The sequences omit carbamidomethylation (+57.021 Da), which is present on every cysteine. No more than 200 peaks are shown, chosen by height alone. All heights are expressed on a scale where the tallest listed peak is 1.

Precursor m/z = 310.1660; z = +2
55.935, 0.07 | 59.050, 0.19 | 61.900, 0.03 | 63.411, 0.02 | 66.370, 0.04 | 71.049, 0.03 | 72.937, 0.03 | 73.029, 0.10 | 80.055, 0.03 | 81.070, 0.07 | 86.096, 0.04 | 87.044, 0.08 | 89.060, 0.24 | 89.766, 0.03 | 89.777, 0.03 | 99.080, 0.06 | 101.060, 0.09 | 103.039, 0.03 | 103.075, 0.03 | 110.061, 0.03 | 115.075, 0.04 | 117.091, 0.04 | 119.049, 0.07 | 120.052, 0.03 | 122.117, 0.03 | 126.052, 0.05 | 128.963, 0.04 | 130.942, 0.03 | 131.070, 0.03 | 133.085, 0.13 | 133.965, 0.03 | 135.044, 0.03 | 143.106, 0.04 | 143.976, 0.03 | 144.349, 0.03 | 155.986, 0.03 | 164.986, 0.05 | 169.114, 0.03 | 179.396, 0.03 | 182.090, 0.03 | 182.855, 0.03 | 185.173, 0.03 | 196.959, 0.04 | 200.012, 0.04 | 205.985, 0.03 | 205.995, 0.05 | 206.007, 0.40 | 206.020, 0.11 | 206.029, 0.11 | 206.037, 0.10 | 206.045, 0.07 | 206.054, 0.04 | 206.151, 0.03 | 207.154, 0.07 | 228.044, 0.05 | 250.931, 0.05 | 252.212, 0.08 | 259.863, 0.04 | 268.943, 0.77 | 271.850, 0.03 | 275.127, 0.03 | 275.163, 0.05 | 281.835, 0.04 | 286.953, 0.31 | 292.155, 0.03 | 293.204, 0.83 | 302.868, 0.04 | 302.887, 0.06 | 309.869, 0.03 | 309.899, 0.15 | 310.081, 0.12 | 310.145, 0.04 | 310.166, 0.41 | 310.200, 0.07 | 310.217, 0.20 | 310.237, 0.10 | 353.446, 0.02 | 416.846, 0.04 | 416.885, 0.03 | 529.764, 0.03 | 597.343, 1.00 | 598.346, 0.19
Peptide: unidentified
Neutral mass: 618.317 Da

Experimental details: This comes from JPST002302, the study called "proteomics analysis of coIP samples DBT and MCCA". The sample comes from Mus musculus. The sample: genotype: wild type; treatment: anti-DBT antibody pull-down. The protein sample was treated with trypsin for digestion. Fragment spectra were generated by HCD and measured on Q Exactive.